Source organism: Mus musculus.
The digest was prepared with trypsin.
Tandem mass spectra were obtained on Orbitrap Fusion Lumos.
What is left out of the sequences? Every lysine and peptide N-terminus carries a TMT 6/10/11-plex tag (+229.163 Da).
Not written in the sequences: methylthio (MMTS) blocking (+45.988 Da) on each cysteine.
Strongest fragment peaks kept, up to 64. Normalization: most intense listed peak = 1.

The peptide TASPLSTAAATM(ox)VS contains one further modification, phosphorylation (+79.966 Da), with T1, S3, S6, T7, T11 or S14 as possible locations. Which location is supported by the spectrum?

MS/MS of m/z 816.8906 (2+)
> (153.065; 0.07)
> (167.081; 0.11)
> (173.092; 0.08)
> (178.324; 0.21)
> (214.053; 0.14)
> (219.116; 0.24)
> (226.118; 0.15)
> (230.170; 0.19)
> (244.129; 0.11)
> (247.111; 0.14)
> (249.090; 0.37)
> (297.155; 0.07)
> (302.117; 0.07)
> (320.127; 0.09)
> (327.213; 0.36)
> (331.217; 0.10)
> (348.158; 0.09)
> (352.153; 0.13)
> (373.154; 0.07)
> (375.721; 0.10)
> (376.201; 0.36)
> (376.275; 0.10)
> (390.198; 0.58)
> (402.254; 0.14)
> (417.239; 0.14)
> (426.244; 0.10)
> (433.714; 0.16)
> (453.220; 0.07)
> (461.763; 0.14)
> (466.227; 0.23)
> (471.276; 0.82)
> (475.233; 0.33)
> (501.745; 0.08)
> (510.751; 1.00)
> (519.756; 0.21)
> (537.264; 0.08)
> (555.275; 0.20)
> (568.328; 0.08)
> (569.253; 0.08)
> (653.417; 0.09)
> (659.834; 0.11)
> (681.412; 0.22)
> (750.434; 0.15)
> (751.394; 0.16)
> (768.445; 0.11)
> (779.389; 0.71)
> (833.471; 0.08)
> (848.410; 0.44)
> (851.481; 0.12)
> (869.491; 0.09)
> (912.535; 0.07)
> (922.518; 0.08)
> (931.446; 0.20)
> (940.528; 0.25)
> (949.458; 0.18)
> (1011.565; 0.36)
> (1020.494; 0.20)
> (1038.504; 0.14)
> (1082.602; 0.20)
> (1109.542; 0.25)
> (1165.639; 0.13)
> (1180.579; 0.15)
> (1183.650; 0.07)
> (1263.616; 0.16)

Putting the modification on S3 matches b1 at 331.217 and b2 at 402.254; putting it on T1 does not. Ion evidence (b3 at 569.253 and b5 at 779.389) fits S3, not S6. Judged by b3 at 569.253 and b5 at 779.389, the fit is to S3 and not to T7. The modified residue is S3: TAS(ph)PLSTAAATM(ox)VS.

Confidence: secure
Fragment assignments:
- int(TAA-H2O), 226.118
- whole tag, 230.170
- int(TAA), 244.129
- int(ATM(ox)-H2O), 302.117
- int(ATM(ox)), 320.127
- b1, 331.217
- int(TM(ox)V), 348.158
- y3, 352.153
- b2, 402.254
- b3-H3PO4, 471.276
- b4-H3PO4, 568.328
- b3, 569.253
- b5-H3PO4, 681.412
- a5, 751.394
- b6-H3PO4, 768.445
- b5, 779.389
- b6-H2O, 848.410
- b7-H3PO4, 869.491
- b8-H3PO4, 940.528
- b7-H2O, 949.458
- b9-H3PO4, 1011.565
- b8-H2O, 1020.494
- b8, 1038.504
- b10-H3PO4, 1082.602
- b9, 1109.542
- b10, 1180.579
- b11-H3PO4, 1183.650
- b11-H2O, 1263.616